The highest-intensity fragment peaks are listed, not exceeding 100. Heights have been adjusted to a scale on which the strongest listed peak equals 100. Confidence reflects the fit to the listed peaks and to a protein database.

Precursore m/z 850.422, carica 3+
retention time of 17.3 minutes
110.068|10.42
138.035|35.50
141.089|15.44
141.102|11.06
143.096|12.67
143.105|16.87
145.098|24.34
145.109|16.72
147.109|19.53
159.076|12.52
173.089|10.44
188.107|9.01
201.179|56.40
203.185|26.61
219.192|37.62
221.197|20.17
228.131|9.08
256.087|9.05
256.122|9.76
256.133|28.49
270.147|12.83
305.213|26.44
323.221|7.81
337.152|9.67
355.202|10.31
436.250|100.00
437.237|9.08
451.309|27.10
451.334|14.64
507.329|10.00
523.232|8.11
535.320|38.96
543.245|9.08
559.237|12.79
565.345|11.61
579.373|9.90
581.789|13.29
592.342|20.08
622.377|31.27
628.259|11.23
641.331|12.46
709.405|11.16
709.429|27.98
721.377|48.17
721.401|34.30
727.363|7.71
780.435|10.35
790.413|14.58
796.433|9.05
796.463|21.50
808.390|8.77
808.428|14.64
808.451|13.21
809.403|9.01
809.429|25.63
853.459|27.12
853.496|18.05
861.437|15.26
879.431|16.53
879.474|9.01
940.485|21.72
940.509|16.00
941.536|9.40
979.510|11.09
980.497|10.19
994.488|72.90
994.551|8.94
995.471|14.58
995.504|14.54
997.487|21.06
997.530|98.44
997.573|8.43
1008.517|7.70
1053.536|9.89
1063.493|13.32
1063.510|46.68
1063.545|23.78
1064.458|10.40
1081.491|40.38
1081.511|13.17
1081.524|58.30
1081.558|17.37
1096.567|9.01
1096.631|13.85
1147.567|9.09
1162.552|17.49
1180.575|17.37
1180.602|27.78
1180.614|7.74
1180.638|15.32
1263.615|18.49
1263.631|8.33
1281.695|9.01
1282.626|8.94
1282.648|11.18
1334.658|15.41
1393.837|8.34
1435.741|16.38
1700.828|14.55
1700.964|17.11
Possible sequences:
1. (+304.21)-MVGESADSVTATVGSGSSGNK(+304.21), almost certain
Formula: C90[13C]14H177N29[15N]2O40S; Monoisotopic mass: 2548.2900 Da; Backbone bonds with an ion: 16 of 20; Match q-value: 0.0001; Species: Arachis hypogaea; Neutral mass: 2548.244 Da
Fragment assignments:
cleaved tag 305.213
b1 436.250
y1 451.309
a2 507.329
b2 535.320
b3 592.342
y3 622.377
y4 709.405
b4 721.377
b5-H2O 790.413
y5 796.433
b5 808.428
y6 853.459
b6-H2O 861.437
y7 940.509
y8-H2O 979.510
y8-NH3 980.497
b7 994.488
y8 997.530
b8-H2O 1063.510
b8 1081.511
y9 1096.567
b9-H2O 1162.552
b9 1180.575
y10-NH3 1180.614
b10-H2O 1263.615
b11-H2O 1334.658

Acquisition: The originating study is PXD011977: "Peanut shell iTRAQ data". The sample is from Arachis hypogaea. Experimental condition: run type: fraction series; material: shell; extract: high-pH reversed-phase peptide fraction; itraq channels: mixed treatment conditions. The proteins had been digested by trypsin. The mass spectrometer used for acquisition was TripleTOF 5600.